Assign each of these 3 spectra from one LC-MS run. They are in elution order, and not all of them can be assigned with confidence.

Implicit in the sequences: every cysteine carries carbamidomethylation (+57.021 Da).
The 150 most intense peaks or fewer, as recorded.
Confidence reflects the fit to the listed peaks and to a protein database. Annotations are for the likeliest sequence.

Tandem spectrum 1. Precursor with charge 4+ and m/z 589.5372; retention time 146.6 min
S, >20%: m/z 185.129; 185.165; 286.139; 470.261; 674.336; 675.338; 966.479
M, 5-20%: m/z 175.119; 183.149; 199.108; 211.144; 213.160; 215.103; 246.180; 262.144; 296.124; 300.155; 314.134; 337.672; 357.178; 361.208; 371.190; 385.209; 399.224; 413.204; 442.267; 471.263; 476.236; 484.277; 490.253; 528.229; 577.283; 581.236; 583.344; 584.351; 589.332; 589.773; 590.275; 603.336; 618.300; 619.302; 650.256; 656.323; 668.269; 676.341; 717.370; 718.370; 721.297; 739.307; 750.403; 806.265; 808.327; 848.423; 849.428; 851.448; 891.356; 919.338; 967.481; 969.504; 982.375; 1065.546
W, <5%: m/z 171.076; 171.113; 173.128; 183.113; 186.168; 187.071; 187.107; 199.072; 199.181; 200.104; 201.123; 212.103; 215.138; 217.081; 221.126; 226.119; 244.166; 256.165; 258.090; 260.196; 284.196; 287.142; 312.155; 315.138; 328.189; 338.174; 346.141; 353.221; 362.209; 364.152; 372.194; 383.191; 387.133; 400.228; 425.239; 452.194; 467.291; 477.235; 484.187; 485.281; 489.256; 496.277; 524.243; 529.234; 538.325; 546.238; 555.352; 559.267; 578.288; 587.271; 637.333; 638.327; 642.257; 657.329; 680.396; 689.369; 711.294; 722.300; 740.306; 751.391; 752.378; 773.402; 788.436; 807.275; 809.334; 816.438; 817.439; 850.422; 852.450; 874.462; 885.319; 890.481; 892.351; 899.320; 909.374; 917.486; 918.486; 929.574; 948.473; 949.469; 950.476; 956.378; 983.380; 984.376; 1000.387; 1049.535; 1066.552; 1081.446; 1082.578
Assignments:
361.208  y3
476.236  y4
577.283  y5
674.336  y6
337.672  y6^2
773.402  y7
185.129  b2
284.196  b3
399.224  b4
470.261  b5
583.344  b6
680.396  b7
559.267  y5-18
656.323  y6-18
442.267  a5
555.352  a6
286.139  int VDA
296.124  int PTD-18
300.155  int DAL
314.134  int PTD
328.189  int IVD
387.133  int PCE
413.204  int VPTD
452.194  int PPPC
484.187  int PPCE
528.229  int PTDVD
581.236  int PPPCE
642.257  int PPCESA
668.269  int PPPCES
287.142  int VDA iso1
315.138  int PTD iso1
338.174  y6^2 iso1
362.209  y3 iso1
400.228  b4 iso1
471.263  b5 iso1
477.235  y4 iso1
529.234  int PTDVD iso1
578.288  y5 iso1
584.351  b6 iso1
657.329  y6-18 iso1
675.338  y6 iso1
676.341  y6 iso2
Best match: AIVDALPPPCESACTVPTDVDK, probability 99%
Modifications: only the fixed ones
Calculated monoisotopic mass: 2354.1134 Da
Intensity explained: 41%
Source protein: Inorganic pyrophosphatase (PPA1, Q15181)
Order not shown by the fragments: A1-I2, P8-T15, V20-K22

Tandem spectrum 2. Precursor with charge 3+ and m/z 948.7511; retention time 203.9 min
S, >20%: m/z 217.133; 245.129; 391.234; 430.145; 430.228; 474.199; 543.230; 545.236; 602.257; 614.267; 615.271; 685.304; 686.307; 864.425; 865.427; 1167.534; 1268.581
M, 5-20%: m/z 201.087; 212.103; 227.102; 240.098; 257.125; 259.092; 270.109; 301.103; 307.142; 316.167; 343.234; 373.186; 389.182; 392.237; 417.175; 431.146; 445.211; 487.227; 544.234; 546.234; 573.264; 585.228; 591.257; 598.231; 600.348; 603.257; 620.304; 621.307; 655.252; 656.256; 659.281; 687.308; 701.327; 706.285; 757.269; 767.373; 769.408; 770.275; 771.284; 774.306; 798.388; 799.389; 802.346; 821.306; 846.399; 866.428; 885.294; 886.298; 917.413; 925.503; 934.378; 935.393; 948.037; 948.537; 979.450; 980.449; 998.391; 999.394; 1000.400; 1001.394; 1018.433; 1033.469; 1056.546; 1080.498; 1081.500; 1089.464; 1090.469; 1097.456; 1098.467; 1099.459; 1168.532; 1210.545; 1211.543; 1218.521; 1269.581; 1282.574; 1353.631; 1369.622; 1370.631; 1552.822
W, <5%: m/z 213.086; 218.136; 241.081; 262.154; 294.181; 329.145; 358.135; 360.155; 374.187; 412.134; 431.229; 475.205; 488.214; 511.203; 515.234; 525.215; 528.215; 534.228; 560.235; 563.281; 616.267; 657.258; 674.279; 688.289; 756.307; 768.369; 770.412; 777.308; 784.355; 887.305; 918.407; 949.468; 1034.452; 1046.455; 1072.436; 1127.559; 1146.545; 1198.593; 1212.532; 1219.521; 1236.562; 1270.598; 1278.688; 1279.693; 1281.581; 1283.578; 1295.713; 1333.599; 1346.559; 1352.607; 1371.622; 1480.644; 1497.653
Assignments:
294.181  y2
391.234  y3
563.281  y5
620.304  y6
767.373  y7
864.425  y8
979.450  y9
1080.498  y10
1167.534  y11
1268.581  y12
1369.622  y13
270.109  b3
417.175  b4
545.236  b5
659.281  b6
774.306  b7
1018.433  b9
1089.464  b10
1346.559  b12
1352.607  y13-17
1480.644  y14-17
528.215  b5-17
1072.436  b10-17
389.182  a4
316.167  int PFA
329.145  int AEQ
358.135  int QND
360.155  int DPF
373.186  int PFQ
445.211  int PFAE
474.199  int NDPF
487.227  int PFQN
488.214  int DPFQ
573.264  int PFAEQ
602.257  int PFQND
701.327  int PFAEQQ
374.187  int PFQ iso1
392.237  y3 iso1
475.205  int NDPF iso1
546.234  b5 iso1
603.257  int PFQND iso1
621.307  y6 iso1
768.369  y7 iso1
865.427  y8 iso1
866.428  y8 iso2
980.449  y9 iso1
1081.500  y10 iso1
1090.469  b10 iso1
1168.532  y11 iso1
1269.581  y12 iso1
1370.631  y13 iso1
Best match: GDPFQNDPFAEQQTTSTDPFGGDPFK at M+1, probability 55%; GDPFQNDPFAEQ(+0.98)QTTSTDPFGGDPFK, probability 15%; GDPFQNDPFAEQQ(+0.98)TTSTDPFGGDPFK, probability 15%
Source protein: Epidermal growth factor receptor substrate 15-like 1 (EPS15L1, Q9UBC2)
Probably co-isolated: TPHCFLTDQGAAQFAAAMGVPEIPGEK, 3+, precursor 948.46. Ions: y4 430.228, y7 769.408, y9 925.503, y10 1056.546

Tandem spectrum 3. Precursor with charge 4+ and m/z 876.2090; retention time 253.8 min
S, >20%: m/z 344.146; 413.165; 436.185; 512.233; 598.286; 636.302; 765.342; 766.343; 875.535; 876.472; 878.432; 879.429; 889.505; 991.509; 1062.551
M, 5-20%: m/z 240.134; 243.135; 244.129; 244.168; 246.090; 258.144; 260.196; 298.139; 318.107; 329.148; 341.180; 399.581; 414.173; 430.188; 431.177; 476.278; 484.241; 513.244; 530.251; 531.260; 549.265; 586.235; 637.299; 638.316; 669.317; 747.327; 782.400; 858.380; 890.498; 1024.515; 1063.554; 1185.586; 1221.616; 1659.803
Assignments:
436.185  y3
549.265  y4
636.302  y5
765.342  y6
878.432  y7
991.509  y8
1062.551  y9
1659.803  y14
344.146  b3
431.177  b4
530.251  b5
258.144  y2-18
531.260  y4-18
747.327  y6-18
413.165  b4-18
512.233  b5-18
243.135  int LE
244.129  int DK
246.090  int MN
329.148  int QEA
341.180  int PDK
598.286  int PDKQE
669.317  int PDKQEA
766.343  y6 iso1
879.429  y7 iso1
1063.554  y9 iso1
Best match: DVESVMNSVVSLLLILEPDKQEALIESLCEK at M+1, probability 80%; DVESVMN(+0.98)SVVSLLLILEPDKQEALIESLCEK, probability 5%
A deamidated peptide is hard to tell from a heavier isotope of the unmodified one.
Source protein: Eukaryotic translation initiation factor 3 subunit M (EIF3M, Q7L2H7)

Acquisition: The sample comes from Homo sapiens. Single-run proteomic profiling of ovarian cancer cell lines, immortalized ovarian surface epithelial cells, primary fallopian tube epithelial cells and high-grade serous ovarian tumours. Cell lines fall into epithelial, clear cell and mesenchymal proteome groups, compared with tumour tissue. Conditions of this sample: material: cell line; strain: JHOS4. Proteolysis was carried out with trypsin. Fragmented by HCD.